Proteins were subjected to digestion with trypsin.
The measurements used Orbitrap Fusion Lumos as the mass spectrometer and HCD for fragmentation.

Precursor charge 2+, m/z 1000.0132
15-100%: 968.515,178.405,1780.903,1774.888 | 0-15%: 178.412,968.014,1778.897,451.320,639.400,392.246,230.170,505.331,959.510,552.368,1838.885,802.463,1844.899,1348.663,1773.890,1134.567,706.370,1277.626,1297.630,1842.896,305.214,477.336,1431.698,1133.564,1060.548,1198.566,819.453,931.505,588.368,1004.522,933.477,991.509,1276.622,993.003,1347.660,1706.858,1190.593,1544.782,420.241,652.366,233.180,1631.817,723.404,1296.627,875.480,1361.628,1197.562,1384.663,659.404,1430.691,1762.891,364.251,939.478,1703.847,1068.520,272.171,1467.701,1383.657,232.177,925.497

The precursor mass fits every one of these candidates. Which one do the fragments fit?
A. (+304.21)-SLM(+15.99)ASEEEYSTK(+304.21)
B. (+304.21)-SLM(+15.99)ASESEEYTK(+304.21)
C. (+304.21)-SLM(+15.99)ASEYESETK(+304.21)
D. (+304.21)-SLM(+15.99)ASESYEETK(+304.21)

(+304.21)-SLM(+15.99)ASEEEYSTK(+304.21), option A. In terms of matched b and y ions, the counts are 15 for A, 10 for B, 10 for C and 10 for D.

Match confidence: near certain
Peak assignments:
305.214 intact tag
364.251 a1
392.246 b1
451.320 y1
477.336 a2
505.331 b2
552.368 y2
588.368 b3-CH4SO
639.400 y3
652.366 b3
659.404 b4-CH4SO
723.404 b4
802.463 y4
875.480 b6-CH4SO
931.505 y5
939.478 b6
968.014 parent-CH4SO 2+
1004.522 b7-CH4SO
1060.548 y6
1068.520 b7
1133.564 b8-CH4SO
1134.567 b8-CH4SO isotope
1197.562 b8
1276.622 y8
1296.627 b9-CH4SO
1347.660 y9
1383.657 b10-CH4SO
1384.663 b10-CH4SO isotope
1430.691 y10-CH4SO